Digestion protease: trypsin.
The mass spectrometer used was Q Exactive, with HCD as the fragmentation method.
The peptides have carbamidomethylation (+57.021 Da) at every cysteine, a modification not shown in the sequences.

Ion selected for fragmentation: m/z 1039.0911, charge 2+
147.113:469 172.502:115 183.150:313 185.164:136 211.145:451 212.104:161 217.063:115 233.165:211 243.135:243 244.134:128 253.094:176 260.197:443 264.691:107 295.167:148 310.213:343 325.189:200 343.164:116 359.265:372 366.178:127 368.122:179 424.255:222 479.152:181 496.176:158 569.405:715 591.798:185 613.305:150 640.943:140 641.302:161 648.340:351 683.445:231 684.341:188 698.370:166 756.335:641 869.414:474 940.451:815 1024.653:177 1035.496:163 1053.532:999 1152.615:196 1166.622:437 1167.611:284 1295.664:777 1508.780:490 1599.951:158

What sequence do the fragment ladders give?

Charge 2+ and m/z 1039.0911 put the neutral mass of the precursor at 2076.168 Da.

The y series goes from the C-terminus, and its starting value is water plus a proton (19.018):
y1 147.113: +128.095 = K
y2 260.197: +113.084 = L/I
y3 359.265: +99.068 = V
y5 569.405: +210.140 = a gap consistent with L/I + P
y6 683.445: +114.040 = N
y ion 1024.653: +341.208 = an unassigned stretch
Difference between MH+ and the last y ion: 1052.52 = an unassigned stretch

b fragments, read from the N-terminus, starting with one proton (1.007):
b ion 641.302: +640.295 = an unassigned stretch
b ion 756.335: +115.033 = D
b ion 869.414: +113.079 = L/I
b ion 940.451: +71.037 = A
b ion 1053.532: +113.081 = L/I
b ion 1166.622: +113.090 = L/I
b ion 1295.664: +129.042 = E
b ion 1508.780: +213.116 = a gap consistent with G + R, or N + V

Joining the ladders at b 1295.664 and y 683.445: 99.07 = V

What the steps support is [gap 640.295]DLALLEVN[gap 210.140]VLK; they leave the rest open. L stands for leucine or isoleucine, which have the same mass.

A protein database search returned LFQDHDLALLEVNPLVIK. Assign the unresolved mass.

LFQDH weighs 640.297, for the gap of 640.295.
PL weighs 210.137, for the gap of 210.140.
Calculated mass 2076.162 Da; observed 2076.168 Da.

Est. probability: 0.99
Fragment matches: b9 = 1053.53 | b8 = 940.45 | b11 = 1295.66 | y5 = 569.41 | b6 = 756.34 | b13 = 1508.78 | b7 = 869.41 | y1 = 147.11 | internal PL = 211.15 | y2 = 260.20 | b10 = 1166.62 | y3 = 359.27 | b11++ = 648.34 | internal PLV = 310.21 | internal PL-CO = 183.15 | internal LE = 243.14 | y6 = 683.45 | internal VNPL = 424.26 | a2 = 233.17 | internal NPL = 325.19 | internal DHD = 368.12 | y9 = 1024.65 | internal DH = 253.09 | internal NP = 212.10 | b5 = 641.30 | internal QDHD = 496.18 | internal HDL = 366.18 | internal EVN = 343.16